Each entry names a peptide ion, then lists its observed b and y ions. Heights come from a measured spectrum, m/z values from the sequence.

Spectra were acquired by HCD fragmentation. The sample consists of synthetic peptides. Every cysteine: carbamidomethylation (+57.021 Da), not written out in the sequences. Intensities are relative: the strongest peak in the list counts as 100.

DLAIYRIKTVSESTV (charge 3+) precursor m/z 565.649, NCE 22
118.086	65	y(1)
219.134	38	y(2)
229.118	49	b(2)
300.155	38	b(3)
306.166	5	y(3)
413.239	16	b(4)
522.241	2	y(5)
537.819	1	b(9) 2+
560.322	7	y(10) 2+
576.303	2	b(5)
587.353	4	b(10) 2+
641.854	13	y(11) 2+
695.390	15	b(12) 2+
698.396	24	y(12) 2+
732.404	9	b(6)
733.914	100	y(13) 2+
738.906	36	b(13) 2+
789.430	67	b(14) 2+
845.488	16	b(7)
973.583	2	b(8)

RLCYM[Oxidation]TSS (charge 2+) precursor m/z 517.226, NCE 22
106.050	16	y(1)
193.082	50	y(2)
270.192	8	b(2)
294.130	22	y(3)
297.147	3	b(4) 2+
370.665	59	b(5) 2+
421.188	44	b(6) 2+
430.223	25	b(3)
441.165	6	y(4)
464.704	13	b(7) 2+
593.286	35	b(4)
604.228	5	y(5)
740.322	84	b(5)
764.259	1	y(6)
841.370	100	b(6)
928.402	26	b(7)

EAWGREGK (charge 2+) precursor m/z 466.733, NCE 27
147.113	34	y(1)
201.087	22	b(2)
204.134	28	y(2)
366.693	97	y(6) 2+
402.212	57	y(7) 2+
546.299	100	y(5)
729.331	18	b(6)
786.353	21	b(7)

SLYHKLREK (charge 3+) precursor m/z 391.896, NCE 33
147.113	11	y(1)
201.123	8	b(2)
273.174	1	y(4) 2+
276.155	3	y(2)
337.221	4	y(5) 2+
405.751	79	y(6) 2+
432.257	9	y(3)
487.283	39	y(7) 2+
514.288	2	b(8) 2+
543.825	6	y(8) 2+
545.341	72	y(4)
673.436	100	y(5)
810.494	16	y(6)
973.558	1	y(7)

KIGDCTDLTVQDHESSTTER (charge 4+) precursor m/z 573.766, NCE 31
175.119	11	y(1)
253.632	1	y(4) 2+
304.162	2	y(2)
338.160	1	b(6) 2+
395.674	12	b(7) 2+
405.209	6	y(3)
414.235	1	b(4)
430.197	3	y(11) 3+
463.880	1	y(12) 3+
473.715	15	y(8) 2+
502.740	4	b(9) 2+
506.257	6	y(4)
531.228	15	y(9) 2+
552.274	3	b(10) 2+
593.289	8	y(5)
595.258	32	y(10) 2+
596.269	6	b(16) 3+
644.792	64	y(11) 2+
680.321	22	y(6)
695.316	100	y(12) 2+
751.858	19	y(13) 2+
790.340	41	b(7)
809.364	22	y(7)
809.371	22	y(14) 2+
903.424	8	b(8)
946.422	9	y(8)
1004.472	3	b(9)
1061.449	10	y(9)
1189.508	5	y(10)

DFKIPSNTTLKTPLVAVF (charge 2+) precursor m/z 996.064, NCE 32
166.086	7	y(1)
263.103	6	b(2)
265.155	5	y(2)
391.198	39	b(3)
504.282	100	b(4)
645.397	5	y(6)
673.869	2	b(12) 2+
828.472	5	b(15) 2+
863.991	7	b(16) 2+
874.540	5	y(8)
913.525	5	b(17) 2+
1117.589	3	b(10)
1346.731	3	b(12)
1487.847	17	y(14)

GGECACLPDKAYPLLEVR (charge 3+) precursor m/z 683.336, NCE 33
115.050	9	b(2)
175.119	9	y(1)
244.093	8	b(3)
274.187	19	y(2)
363.729	16	y(6) 2+
403.230	5	y(3)
404.123	4	b(4)
475.161	4	b(5)
516.314	17	y(4)
544.827	4	y(9) 2+
580.247	1	b(11) 2+
602.340	1	y(10) 2+
629.398	12	y(5)
635.191	1	b(6)
650.867	17	y(11) 2+
707.409	7	y(12) 2+
726.451	100	y(6)
748.275	4	b(7)
787.424	8	y(13) 2+
822.943	15	y(14) 2+
889.514	21	y(7)
902.958	13	y(15) 2+
960.355	1	b(9)
960.551	17	y(8)
967.479	2	y(16) 2+
1088.646	6	y(9)
1159.487	7	b(11)
1203.673	3	y(10)
1300.726	18	y(11)
1322.550	1	b(12)
1413.810	2	y(12)

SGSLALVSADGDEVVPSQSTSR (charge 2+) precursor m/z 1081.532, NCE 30
175.119	3	y(1)
232.093	4	b(3)
262.151	2	y(2)
345.177	3	b(4)
363.199	2	y(3)
416.214	18	b(5)
450.231	6	y(4)
529.298	19	b(6)
578.289	1	y(5)
628.366	10	b(7)
665.321	3	y(6)
715.398	2	b(8)
762.374	100	y(7)
861.442	23	y(8)
960.511	8	y(9)
1073.511	1	b(12)
1089.553	9	y(10)
1202.554	2	b(13)
1204.580	4	y(11)
1261.602	19	y(12)
1301.622	2	b(14)
1376.629	16	y(13)
1447.666	15	y(14)
1534.698	47	y(15)
1633.766	16	y(16)
1817.888	1	y(18)

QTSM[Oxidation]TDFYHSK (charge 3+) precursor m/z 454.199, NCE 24
147.113	81	y(1)
234.145	44	y(2)
267.637	15	y(4) 2+
341.171	100	y(5) 2+
371.204	57	y(3)
398.685	28	y(6) 2+
449.209	94	y(7) 2+
522.726	21	y(8) 2+
534.267	52	y(4)
566.242	97	y(9) 2+
616.766	18	y(10) 2+
681.336	83	y(5)
796.362	44	y(6)
897.410	52	y(7)

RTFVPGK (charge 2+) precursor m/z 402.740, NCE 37
147.113	55	y(1)
204.134	54	y(2)
301.187	51	y(3)
405.224	91	b(3)
504.293	100	b(4)
601.346	13	b(5)
658.367	15	b(6)

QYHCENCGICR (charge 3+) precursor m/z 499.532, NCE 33
168.078	2	y(2) 2+
175.119	21	y(1)
224.620	5	y(3) 2+
253.131	2	y(4) 2+
292.129	1	b(2)
295.113	1	b(4) 2+
333.147	7	y(5) 2+
335.150	92	y(2)
359.634	2	b(5) 2+
416.656	6	b(6) 2+
429.188	7	b(3)
448.234	44	y(3)
505.255	100	y(4)
589.219	3	b(4)
603.234	5	y(9) 2+
665.286	36	y(5)
684.766	1	y(10) 2+
718.261	5	b(5)
779.329	10	y(6)
832.304	6	b(6)
908.371	4	y(7)
1049.356	2	b(8)
1068.402	6	y(8)